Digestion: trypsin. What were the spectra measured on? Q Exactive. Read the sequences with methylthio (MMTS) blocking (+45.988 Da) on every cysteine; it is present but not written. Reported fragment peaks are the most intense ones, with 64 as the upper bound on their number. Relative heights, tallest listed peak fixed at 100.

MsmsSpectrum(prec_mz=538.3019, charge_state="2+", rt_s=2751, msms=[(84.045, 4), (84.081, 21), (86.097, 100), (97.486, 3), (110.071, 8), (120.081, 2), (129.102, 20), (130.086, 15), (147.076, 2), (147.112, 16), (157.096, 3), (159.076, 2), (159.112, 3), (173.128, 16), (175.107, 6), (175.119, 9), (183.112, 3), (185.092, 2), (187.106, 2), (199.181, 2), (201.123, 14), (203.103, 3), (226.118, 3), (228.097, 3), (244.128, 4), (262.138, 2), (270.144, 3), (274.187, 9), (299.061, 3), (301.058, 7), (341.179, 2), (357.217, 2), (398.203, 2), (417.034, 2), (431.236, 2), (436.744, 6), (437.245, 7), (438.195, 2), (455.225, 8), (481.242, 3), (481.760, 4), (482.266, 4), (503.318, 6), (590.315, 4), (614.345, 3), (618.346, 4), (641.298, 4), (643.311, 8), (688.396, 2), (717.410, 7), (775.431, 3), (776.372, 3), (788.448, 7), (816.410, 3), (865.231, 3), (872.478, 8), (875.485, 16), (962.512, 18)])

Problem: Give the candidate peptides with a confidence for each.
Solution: ISSAVDKLDK [99%]

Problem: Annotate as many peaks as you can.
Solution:
84.08: imm. K-NH3
86.10: imm. L/I
129.10: y1-H2O
130.09: y1-NH3
147.11: y1
159.08: internal SA
173.13: a2
183.11: b2-H2O
201.12: b2
244.13: y2-H2O
262.14: y2
270.14: b3-H2O
341.18: b4-H2O
357.22: y3-H2O
481.76: y9 2+
482.27: y9 2+ M+1
503.32: y4
618.35: y5
717.41: y6
788.45: y7
875.49: y8
962.51: y9

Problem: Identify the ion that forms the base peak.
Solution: m/z 86.097 represents imm. L/I, namely the immonium ion of leucine or isoleucine.

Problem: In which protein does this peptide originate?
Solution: Histidine--tRNA ligase, mitochondrial (HTS1, P07263), residues 233 to 242.